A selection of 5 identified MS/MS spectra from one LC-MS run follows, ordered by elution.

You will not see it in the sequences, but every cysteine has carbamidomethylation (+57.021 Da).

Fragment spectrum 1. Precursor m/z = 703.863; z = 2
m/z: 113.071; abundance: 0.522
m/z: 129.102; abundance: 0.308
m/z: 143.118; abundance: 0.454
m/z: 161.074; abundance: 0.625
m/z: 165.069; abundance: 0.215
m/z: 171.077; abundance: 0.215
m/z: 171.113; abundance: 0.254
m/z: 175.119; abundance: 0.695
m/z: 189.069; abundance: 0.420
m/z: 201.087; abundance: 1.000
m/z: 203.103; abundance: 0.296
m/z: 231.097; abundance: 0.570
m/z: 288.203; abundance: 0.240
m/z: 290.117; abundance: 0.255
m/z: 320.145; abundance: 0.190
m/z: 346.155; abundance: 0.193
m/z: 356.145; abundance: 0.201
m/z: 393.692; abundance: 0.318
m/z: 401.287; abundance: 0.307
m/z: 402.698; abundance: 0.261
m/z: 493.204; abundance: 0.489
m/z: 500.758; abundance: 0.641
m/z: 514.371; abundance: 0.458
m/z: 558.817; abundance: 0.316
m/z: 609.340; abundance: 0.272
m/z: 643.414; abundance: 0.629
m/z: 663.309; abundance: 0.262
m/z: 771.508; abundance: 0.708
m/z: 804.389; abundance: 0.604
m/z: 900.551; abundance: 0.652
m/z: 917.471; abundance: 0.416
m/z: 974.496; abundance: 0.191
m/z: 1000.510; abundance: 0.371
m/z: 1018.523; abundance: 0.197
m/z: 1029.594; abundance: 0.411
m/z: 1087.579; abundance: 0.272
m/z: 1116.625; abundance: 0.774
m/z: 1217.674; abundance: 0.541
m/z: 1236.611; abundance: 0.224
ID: (ac)-M(ox)TSEEKEILIR [0.99]
Monoisotopic mass: 1405.7123 Da
Intensity explained: 38%
From protein: Periostin (POSTN, Q15063)
Residues: 544-554
Organism: Homo sapiens
Neutral mass: 1405.711 Da
Order not fixed by the main ion series: none
Interpreted peaks: 175.12 = y_1, 288.20 = y_2, 401.29 = y_3, 514.37 = y_4, 643.41 = y_5, 771.51 = y_6, 900.55 = y_7, 1029.59 = y_8, 1116.63 = y_9, 558.82 = y_9^2, 1217.67 = y_10, 609.34 = y_10^2

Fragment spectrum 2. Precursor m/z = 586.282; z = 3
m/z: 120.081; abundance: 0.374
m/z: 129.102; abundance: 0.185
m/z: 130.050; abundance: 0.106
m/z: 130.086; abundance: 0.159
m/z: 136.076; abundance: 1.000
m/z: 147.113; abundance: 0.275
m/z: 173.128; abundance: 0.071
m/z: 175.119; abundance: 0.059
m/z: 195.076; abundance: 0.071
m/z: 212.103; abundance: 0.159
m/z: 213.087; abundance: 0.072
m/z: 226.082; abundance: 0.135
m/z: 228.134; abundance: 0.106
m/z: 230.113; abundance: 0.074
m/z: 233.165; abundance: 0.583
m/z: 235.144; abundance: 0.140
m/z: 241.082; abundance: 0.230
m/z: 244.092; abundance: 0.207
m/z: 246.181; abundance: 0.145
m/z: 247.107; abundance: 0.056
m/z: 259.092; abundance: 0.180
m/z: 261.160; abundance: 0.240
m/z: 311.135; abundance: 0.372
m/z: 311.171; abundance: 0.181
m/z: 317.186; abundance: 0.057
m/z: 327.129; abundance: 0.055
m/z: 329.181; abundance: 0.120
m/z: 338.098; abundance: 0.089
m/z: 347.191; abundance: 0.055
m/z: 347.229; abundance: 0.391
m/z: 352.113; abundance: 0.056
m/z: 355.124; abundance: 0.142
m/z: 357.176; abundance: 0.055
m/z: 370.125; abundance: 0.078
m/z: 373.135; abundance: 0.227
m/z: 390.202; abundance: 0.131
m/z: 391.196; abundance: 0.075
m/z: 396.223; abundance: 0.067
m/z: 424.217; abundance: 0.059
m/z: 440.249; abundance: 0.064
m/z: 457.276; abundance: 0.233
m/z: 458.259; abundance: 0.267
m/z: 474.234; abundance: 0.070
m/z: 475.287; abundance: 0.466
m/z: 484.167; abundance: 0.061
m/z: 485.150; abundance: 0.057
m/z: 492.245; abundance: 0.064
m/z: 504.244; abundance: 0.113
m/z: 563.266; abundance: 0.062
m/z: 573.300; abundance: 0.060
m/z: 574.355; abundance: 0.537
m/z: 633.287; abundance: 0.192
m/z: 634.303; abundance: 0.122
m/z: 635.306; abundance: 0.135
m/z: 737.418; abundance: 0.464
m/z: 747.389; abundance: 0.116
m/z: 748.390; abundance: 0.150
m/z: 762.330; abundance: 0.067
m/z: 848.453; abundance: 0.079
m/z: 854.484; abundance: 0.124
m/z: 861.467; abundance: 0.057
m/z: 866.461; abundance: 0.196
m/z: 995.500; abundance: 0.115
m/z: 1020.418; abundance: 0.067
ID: FIENEEQ(deam)EYVQTVK [0.98]
Monoisotopic mass: 1755.8203 Da
Intensity explained: 76%
From protein: Annexin A1 (ANXA1, P04083)
Residues: 13-26
Organism: Homo sapiens
Neutral mass: 1755.824 Da
Order not fixed by the main ion series: F1-I2
Interpreted peaks: 147.11 = y_1, 246.18 = y_2, 347.23 = y_3, 475.29 = y_4, 574.36 = y_5, 737.42 = y_6, 866.46 = y_7, 995.50 = y_8, 261.16 = b_2, 390.20 = b_3, 504.24 = b_4, 633.29 = b_5, 762.33 = b_6, 1020.42 = b_8, 129.10 = y_1-18, 130.09 = y_1-17, 457.28 = y_4-18, 458.26 = y_4-17, 848.45 = y_7-18, 233.17 = a_2, 212.10 = internal QT-18, 226.08 = internal EN-18, 228.13 = internal VQ, 230.11 = internal QT, 241.08 = internal EE-18, 244.09 = internal EN, 259.09 = internal EE, 311.17 = internal VQT-18, 329.18 = internal VQT, 355.12 = internal ENE-18, 357.18 = internal IEN, 373.14 = internal ENE, 391.20 = internal YVQ, 492.25 = internal YVQT, 120.08 = immonium F, 136.08 = immonium Y

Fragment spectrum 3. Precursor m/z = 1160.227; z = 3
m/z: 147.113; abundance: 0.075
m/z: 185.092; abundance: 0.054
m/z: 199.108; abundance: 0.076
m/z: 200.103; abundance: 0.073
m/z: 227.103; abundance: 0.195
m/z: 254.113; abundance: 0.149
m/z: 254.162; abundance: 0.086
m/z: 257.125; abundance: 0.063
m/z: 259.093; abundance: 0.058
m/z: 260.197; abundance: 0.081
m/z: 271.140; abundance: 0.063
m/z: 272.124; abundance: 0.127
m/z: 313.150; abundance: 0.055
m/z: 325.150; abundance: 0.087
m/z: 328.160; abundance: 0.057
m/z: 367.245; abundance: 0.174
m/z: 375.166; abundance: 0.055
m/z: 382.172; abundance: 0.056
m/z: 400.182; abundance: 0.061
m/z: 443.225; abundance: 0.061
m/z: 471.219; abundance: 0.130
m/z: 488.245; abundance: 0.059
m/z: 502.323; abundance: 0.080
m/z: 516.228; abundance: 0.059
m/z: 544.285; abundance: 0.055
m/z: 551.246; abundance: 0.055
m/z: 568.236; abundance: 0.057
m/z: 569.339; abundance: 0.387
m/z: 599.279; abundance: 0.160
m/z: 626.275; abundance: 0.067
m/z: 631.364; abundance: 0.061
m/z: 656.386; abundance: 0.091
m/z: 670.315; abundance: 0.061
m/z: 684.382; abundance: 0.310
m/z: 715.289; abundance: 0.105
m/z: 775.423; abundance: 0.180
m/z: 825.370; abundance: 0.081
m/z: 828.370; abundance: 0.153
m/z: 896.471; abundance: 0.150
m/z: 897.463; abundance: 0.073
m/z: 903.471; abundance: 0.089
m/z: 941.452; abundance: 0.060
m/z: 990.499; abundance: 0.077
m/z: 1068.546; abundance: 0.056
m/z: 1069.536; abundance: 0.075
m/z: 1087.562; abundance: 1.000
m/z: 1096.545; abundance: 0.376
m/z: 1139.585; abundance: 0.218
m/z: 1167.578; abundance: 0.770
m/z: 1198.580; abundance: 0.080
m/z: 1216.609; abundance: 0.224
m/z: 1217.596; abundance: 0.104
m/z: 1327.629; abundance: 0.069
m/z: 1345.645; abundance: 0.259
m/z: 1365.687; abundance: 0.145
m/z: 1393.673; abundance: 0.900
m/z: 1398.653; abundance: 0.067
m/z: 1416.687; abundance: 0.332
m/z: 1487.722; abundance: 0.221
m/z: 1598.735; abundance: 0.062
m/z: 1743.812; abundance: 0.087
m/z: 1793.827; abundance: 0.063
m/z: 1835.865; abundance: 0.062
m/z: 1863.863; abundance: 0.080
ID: RPLPGYPDAEAPEPSSAGAQAAEEPSGAGSEELIK [0.99]
Monoisotopic mass: 3477.6536 Da
Intensity explained: 78%
From protein: Caveolae-associated protein 1 (CAVIN1, Q6NZI2)
Residues: 11-45
Organism: Homo sapiens
Neutral mass: 3477.659 Da
Order not fixed by the main ion series: R1-P2, P4-Y6, P7-D8, A9-E10, P12-E13, P14-A19, G27-A28, G29-S30, E32-L33
Interpreted peaks: 147.11 = y_1, 260.20 = y_2, 502.32 = y_4, 631.36 = y_5, 775.42 = y_7, 903.47 = y_9, 990.50 = y_10, 1087.56 = y_11, 544.29 = y_11^2, 1216.61 = y_12, 1345.65 = y_13, 1416.69 = y_14, 1487.72 = y_15, 254.16 = b_2, 367.25 = b_3, 684.38 = b_6, 896.47 = b_8, 1096.55 = b_10, 1167.58 = b_11, 1393.67 = b_13, 1863.86 = b_19, 1198.58 = y_12-18, 1327.63 = y_13-18, 1598.74 = y_16-17, 656.39 = a_6, 1068.55 = a_10, 1139.59 = a_11, 1365.69 = a_13, 185.09 = internal PS, 199.11 = internal PE-28, 200.10 = internal AQ, 227.10 = internal PE, 254.11 = internal AEA-18, 257.13 = internal GAQ, 259.09 = internal EE, 271.14 = internal AQA, 272.12 = internal AEA, 313.15 = internal PSGA, 328.16 = internal AGAQ, 400.18 = internal QAAE, 471.22 = internal PSSAGA

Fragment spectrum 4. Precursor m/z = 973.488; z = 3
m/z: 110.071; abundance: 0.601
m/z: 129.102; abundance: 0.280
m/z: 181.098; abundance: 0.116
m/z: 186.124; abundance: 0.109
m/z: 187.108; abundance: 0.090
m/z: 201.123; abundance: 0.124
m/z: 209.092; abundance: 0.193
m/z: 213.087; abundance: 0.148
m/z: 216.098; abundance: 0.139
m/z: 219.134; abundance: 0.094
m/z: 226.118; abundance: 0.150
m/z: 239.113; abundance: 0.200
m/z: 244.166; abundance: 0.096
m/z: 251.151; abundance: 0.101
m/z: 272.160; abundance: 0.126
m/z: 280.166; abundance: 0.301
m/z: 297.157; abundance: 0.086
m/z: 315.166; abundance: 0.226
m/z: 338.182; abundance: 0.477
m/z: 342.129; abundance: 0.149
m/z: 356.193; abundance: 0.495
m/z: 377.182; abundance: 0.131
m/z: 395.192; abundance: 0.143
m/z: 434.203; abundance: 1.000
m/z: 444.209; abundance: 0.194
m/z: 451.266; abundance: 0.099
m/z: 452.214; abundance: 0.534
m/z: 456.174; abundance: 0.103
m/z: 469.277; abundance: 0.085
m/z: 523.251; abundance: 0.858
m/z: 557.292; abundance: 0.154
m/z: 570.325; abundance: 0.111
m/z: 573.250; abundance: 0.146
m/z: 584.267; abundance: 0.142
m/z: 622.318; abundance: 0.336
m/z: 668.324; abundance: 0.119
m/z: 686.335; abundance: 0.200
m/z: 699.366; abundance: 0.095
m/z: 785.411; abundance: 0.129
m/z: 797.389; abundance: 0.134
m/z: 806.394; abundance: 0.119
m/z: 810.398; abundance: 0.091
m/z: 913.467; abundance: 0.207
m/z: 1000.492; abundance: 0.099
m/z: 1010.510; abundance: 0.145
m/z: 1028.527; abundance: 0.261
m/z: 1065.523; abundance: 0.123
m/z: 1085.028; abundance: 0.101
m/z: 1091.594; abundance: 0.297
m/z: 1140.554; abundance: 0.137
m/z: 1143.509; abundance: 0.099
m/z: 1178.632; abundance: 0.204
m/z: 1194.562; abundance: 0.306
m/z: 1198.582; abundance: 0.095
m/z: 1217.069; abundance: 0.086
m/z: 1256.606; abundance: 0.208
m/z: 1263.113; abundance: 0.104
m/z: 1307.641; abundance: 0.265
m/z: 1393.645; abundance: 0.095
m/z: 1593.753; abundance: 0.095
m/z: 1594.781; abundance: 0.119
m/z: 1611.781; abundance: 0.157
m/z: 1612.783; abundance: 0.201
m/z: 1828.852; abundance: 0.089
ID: (pyro)-QPVSGAVEGKEELPDENKSLEETLHTV [0.99]
Monoisotopic mass: 2917.4193 Da
Intensity explained: 76%
From protein: Caveolae-associated protein 2 (CAVIN2, O95810)
Residues: 174-200
Organism: Homo sapiens
Neutral mass: 2917.442 Da
Order not fixed by the main ion series: Q1-P2, V3-S4, E8-E11, P14-K18, S19-E21, T26-V27
Interpreted peaks: 219.13 = y_2, 356.19 = y_3, 469.28 = y_4, 570.33 = y_5, 699.37 = y_6, 1028.53 = y_9, 1611.78 = y_14, 806.39 = y_14^2, 1198.58 = y_21^2, 209.09 = b_2, 395.19 = b_4, 452.21 = b_5, 523.25 = b_6, 622.32 = b_7, 1065.52 = b_11, 1194.56 = b_12, 1307.64 = b_13, 201.12 = y_2-18, 338.18 = y_3-18, 451.27 = y_4-18, 810.40 = y_7-18, 1010.51 = y_9-18, 797.39 = y_14-18^2, 1140.55 = y_20-17^2, 377.18 = b_4-18, 434.20 = b_5-18, 1217.07 = b_23-17^2, 181.10 = a_2, 280.17 = a_3, 186.12 = internal GK, 187.11 = internal VS, 213.09 = internal PD, 216.10 = internal SGA, 239.11 = internal HT, 251.15 = internal LH, 297.16 = internal EGK-18, 315.17 = internal EGK, 342.13 = internal PDE, 444.21 = internal EGKE, 456.17 = internal PDEN, 584.27 = internal PDENK, 110.07 = immonium H, 1612.78 = y_14 isotope

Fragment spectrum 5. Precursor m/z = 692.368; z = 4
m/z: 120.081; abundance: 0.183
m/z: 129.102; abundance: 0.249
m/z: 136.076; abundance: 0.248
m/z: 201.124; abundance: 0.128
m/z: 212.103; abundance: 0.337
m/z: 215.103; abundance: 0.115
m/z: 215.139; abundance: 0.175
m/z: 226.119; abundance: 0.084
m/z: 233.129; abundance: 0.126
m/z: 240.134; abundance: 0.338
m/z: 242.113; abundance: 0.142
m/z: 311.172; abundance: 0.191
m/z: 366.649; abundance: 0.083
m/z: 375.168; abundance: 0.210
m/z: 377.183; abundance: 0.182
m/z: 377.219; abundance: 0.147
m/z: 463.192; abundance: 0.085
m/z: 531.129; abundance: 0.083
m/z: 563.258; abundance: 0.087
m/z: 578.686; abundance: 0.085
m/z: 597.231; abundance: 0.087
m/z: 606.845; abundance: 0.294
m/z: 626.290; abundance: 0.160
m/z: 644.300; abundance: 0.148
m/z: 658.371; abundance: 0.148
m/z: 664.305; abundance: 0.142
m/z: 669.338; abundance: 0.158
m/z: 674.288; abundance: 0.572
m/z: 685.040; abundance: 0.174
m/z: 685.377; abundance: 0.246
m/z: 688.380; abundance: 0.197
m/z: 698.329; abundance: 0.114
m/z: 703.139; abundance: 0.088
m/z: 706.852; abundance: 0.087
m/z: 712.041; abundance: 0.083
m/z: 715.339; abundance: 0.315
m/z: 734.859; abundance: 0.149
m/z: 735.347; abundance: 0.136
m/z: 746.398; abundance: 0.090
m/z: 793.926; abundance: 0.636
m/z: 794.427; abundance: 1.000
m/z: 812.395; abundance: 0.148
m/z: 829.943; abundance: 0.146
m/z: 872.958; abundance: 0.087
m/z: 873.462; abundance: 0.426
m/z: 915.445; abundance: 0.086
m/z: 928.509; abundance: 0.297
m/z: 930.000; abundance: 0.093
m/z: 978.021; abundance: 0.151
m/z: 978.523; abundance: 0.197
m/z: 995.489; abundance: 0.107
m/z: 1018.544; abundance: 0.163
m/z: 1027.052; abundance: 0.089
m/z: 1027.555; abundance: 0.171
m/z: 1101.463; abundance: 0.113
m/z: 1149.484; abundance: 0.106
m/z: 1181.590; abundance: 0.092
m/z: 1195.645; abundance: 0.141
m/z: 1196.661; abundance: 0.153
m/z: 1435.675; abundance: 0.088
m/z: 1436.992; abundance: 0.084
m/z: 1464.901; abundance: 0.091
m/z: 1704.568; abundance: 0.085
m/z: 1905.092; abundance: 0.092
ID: SGPYPAAAPPLSAPNYPTISRPLICR [0.90]
Monoisotopic mass: 2765.4323 Da
Intensity explained: 41%
From protein: Fibulin-5 (FBLN5, Q9UBX5)
Residues: 89-114
Organism: Homo sapiens
Neutral mass: 2765.443 Da
Order not fixed by the main ion series: S1-P3, Y4-A7, P10-L11, S12-A13, P14-N15, P17-R21, P22-R26
Interpreted peaks: 658.37 = y_5, 606.85 = y_10^2, 688.38 = y_11^2, 793.93 = y_13^2, 872.96 = y_15^2, 978.02 = y_17^2, 242.11 = b_3, 644.30 = b_7, 715.34 = b_8, 812.40 = b_9, 1195.65 = y_10-17, 626.29 = b_7-18, 240.13 = internal PAA, 311.17 = internal PAAA, 375.17 = internal PNY, 136.08 = immonium Y, 794.43 = y_13^2 isotope, 978.52 = y_17^2 isotope

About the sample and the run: The sample was prepared from Homo sapiens. Sample conditions: clinical group: histologically normal; time: adult; material: gallbladder; extract: basic reversed-phase peptide fractionation; method: basic reversed-phase fractionation, LTQ Orbitrap Elite; fraction: 21. The method of fragmentation was HCD.